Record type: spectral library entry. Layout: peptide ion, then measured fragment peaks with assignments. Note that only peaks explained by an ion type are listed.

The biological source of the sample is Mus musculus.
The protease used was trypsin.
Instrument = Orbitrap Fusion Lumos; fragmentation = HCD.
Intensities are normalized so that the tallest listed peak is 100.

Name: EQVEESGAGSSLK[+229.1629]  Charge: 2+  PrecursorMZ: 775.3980
    {183.112, 6} "internal SL-H2O"
    {201.123, 12} "internal SL"
    {217.082, 6} "internal ES"
    {229.118, 38} "internal VE"
    {230.170, 57} "tag ion"
    {240.098, 88} "b2-H2O"
    {241.082, 33} "b2-NH3"
    {258.108, 68} "b2"
    {259.092, 23} "internal EE"
    {339.166, 38} "b3-H2O"
    {340.151, 8} "b3-NH3"
    {357.177, 14} "b3"
    {358.160, 6} "internal VEE"
    {376.276, 100} "y1"
    {468.208, 11} "b4-H2O"
    {486.220, 7} "b4"
    {489.360, 37} "y2"
    {576.392, 50} "y3"
    {663.423, 32} "y4"
    {720.445, 87} "y5"
    {791.483, 33} "y6"
    {848.504, 62} "y7"
    {917.523, 8} "y8-H2O"
    {935.535, 65} "y8"
    {1046.565, 7} "y9-H2O"
    {1064.576, 18} "y9"
    {1175.613, 9} "y10-H2O"
    {1193.621, 17} "y10"
Estimated confidence: 99%

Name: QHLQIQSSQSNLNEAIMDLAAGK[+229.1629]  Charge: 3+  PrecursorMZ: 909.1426
    {202.082, 7} "internal SN"
    {216.098, 9} "internal QS"
    {226.082, 9} "internal NE-H2O"
    {228.134, 6} "internal NL"
    {230.170, 58} "tag ion"
    {242.150, 8} "internal LQ"
    {244.093, 12} "internal NE"
    {247.075, 8} "internal MD"
    {248.114, 7} "b2-H2O"
    {249.098, 24} "b2-NH3"
    {266.125, 15} "b2"
    {297.120, 8} "internal NEA-H2O"
    {315.130, 11} "internal NEA"
    {360.158, 9} "internal IMD"
    {362.183, 10} "b3-NH3"
    {376.276, 42} "y1"
    {379.209, 20} "b3"
    {433.297, 100} "y2"
    {489.257, 7} "b4-H2O"
    {490.241, 26} "b4-NH3"
    {504.334, 90} "y3"
    {507.267, 10} "b4"
    {575.371, 74} "y4"
    {602.340, 8} "b5-H2O"
    {603.325, 15} "b5-NH3"
    {620.351, 15} "b5"
    {688.454, 23} "y5"
    {730.398, 7} "b6-H2O"
    {731.385, 10} "b6-NH3"
    {748.410, 13} "b6"
    {795.884, 8} "b14-NH3++"
    {803.481, 35} "y6"
    {934.521, 40} "y7"
    {1033.512, 5} "b9-NH3"
    {1047.604, 12} "y8"
    {1048.608, 12} "y8 M+1"
    {1050.533, 5} "b9"
    {1120.546, 7} "b10-NH3"
    {1165.598, 9} "y20-NH3++"
    {1233.596, 7} "b11-H2O"
    {1234.590, 11} "b11-NH3"
    {1235.588, 11} "b11-NH3 M+1"
    {1347.673, 8} "b12-NH3"
Estimated confidence: 99%

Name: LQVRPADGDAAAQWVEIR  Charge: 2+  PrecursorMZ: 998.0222
    {159.092, 21} "imm. W"
    {175.119, 57} "y1"
    {200.103, 19} "internal AQ"
    {225.123, 17} "b2-NH3"
    {242.150, 34} "b2"
    {288.203, 36} "y2"
    {497.320, 24} "b4"
    {512.267, 20} "b10++"
    {547.785, 17} "b11++"
    {780.436, 100} "b7"
    {952.486, 70} "b9"
    {1043.564, 64} "y9"
    {1215.614, 99} "y11"
    {1293.654, 57} "b13"
    {1498.727, 69} "y14"
Estimated confidence: 99%

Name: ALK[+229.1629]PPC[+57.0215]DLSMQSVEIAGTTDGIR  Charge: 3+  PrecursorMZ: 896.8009
    {158.092, 5} "y1-NH3"
    {175.119, 20} "y1"
    {230.170, 77} "tag ion"
    {288.203, 13} "y2"
    {345.225, 67} "y3"
    {355.144, 5} "internal PPC[+57.0215]"
    {373.118, 12} "internal PC[+57.0215]D"
    {470.170, 40} "internal PPC[+57.0215]D"
    {486.202, 6} "internal PC[+57.0215]DL"
    {514.391, 17} "a3"
    {542.387, 100} "b3"
    {561.299, 6} "y5"
    {562.821, 16} "b8++"
    {583.255, 12} "internal PPC[+57.0215]DL"
    {597.332, 5} "b9-H2O++"
    {606.337, 20} "b9++"
    {662.347, 5} "y6"
    {662.851, 5} "b10-H2O++"
    {670.287, 13} "internal PPC[+57.0215]DLS"
    {671.858, 8} "b10++"
    {719.368, 41} "y7"
    {735.886, 11} "b11++"
    {779.402, 6} "b12++"
    {790.405, 49} "y8"
    {903.489, 31} "y9"
    {1011.549, 18} "b7"
    {1014.521, 10} "y10-H2O"
    {1032.531, 50} "y10"
    {1124.631, 9} "b8"
    {1131.599, 27} "y11"
    {1193.651, 6} "b9-H2O"
    {1200.621, 6} "y12-H2O"
    {1211.664, 13} "b9"
    {1218.631, 44} "y12"
    {1314.712, 5} "a10"
    {1328.675, 7} "y13-H2O"
    {1329.666, 13} "y13-NH3"
    {1342.704, 9} "b10"
    {1346.689, 19} "y13"
    {1477.729, 9} "y14"
    {1564.763, 14} "y15"
Estimated confidence: 99%

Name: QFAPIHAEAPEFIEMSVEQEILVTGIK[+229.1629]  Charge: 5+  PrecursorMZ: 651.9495
    {120.081, 47} "imm. F"
    {215.139, 7} "internal IE-CO"
    {227.102, 16} "internal PE"
    {230.170, 14} "tag ion"
    {240.098, 20} "internal EQ-H2O"
    {243.134, 11} "internal IE"
    {248.139, 7} "a2"
    {258.108, 18} "internal EQ"
    {276.134, 7} "b2"
    {347.172, 6} "b3"
    {369.140, 11} "internal EQE-H2O"
    {371.192, 7} "internal QEI"
    {374.171, 15} "internal PEF"
    {376.276, 77} "y1"
    {387.151, 9} "internal EQE"
    {474.241, 8} "b9-H2O++"
    {489.359, 33} "y2"
    {546.381, 88} "y3"
    {587.288, 23} "b11-H2O++"
    {596.293, 12} "b11++"
    {619.320, 13} "internal PIHAEA"
    {647.428, 100} "y4"
    {660.822, 14} "b12-H2O++"
    {661.322, 18} "b12-H2O++ M+1"
    {669.827, 21} "b12++"
    {726.368, 7} "b13++"
    {728.486, 6} "y5-H2O"
    {746.496, 31} "y5"
    {781.885, 6} "b14-H2O++"
    {790.889, 6} "b14++"
    {791.391, 7} "b14++ M+1"
    {841.568, 5} "y6-H2O"
    {859.579, 21} "y6"
    {876.435, 6} "b8-H2O"
    {877.420, 14} "b8-NH3"
    {894.444, 6} "b8"
    {947.472, 13} "b9-H2O"
    {948.457, 44} "b9-NH3"
    {965.482, 23} "b9"
    {972.663, 7} "y7"
    {1173.564, 8} "b11-H2O"
    {1174.552, 28} "b11-NH3"
    {1191.576, 20} "b11"
    {1321.621, 15} "b12-NH3"
    {1338.646, 17} "b12"
Estimated confidence: 99%